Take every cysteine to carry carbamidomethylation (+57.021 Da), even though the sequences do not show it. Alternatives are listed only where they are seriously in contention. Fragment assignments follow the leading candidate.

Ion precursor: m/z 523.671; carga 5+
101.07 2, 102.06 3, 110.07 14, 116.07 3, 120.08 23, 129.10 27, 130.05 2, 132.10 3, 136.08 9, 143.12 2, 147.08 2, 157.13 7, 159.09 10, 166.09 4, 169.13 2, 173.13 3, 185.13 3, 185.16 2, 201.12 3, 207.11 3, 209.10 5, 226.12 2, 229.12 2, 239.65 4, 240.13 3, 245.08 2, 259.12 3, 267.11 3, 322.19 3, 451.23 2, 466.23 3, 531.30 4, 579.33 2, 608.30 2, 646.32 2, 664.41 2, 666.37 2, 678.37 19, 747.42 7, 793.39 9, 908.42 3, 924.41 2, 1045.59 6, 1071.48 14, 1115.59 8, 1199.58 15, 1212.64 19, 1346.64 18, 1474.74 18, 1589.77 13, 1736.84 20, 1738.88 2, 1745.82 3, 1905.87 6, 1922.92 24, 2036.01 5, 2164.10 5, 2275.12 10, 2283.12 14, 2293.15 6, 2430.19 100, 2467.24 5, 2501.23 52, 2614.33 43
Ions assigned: 166.09 [y(1)], 239.65 [y(3)²⁺], 678.37 [y(5)], 793.39 [y(6)], 908.42 [y(7)], 1071.48 [y(8)], 1199.58 [y(9)], 1346.64 [y(10)], 1474.74 [y(11)], 1589.77 [y(12)], 1736.84 [y(13)], 1922.92 [y(14)], 2036.01 [y(15)], 2164.10 [y(16)], 2430.19 [y(18)], 2501.23 [y(19)], 185.13 [b(2)], 322.19 [b(3)], 451.23 [b(4)], 226.12 [b(4)²⁺], 579.33 [b(5)], 646.32 [b(15)³⁺], 2293.15 [b(18)], 1905.87 [y(14)-NH3], 2275.12 [b(18)-H2O], 157.13 [a(2)], 2614.33 [p], 209.10 [internal AH], 267.11 [internal HE], 102.06 [imm(E)], 110.07 [imm(H)], 120.08 [imm(F)], 136.08 [imm(Y)], 159.09 [imm(W)]
Suggested sequence: LAHEKIWFDKFKYDDAERRF
How sure: 99%
Formula: C123H176N32O32
Theoretical neutral mass: 2613.3128 Da
Matched intensity: 77%
From protein: Elongation factor 1-delta (Eef1d, P57776)
Residues: 6-25
Observed mass: 2613.319 Da

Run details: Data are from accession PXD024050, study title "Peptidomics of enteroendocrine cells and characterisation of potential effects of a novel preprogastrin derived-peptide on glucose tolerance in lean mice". Sample organism: Mus musculus. FACS-sorted cells or tissue homogenised in 6 M guanidine HCl, 80% acetonitrile precipitation, HLB µElution SPE, reduction and alkylation; nano-flow LC-MS/MS on Q Exactive Plus, data-dependent acquisition, PEAKS identification. Data were acquired on peptides that had not been treated with a protease.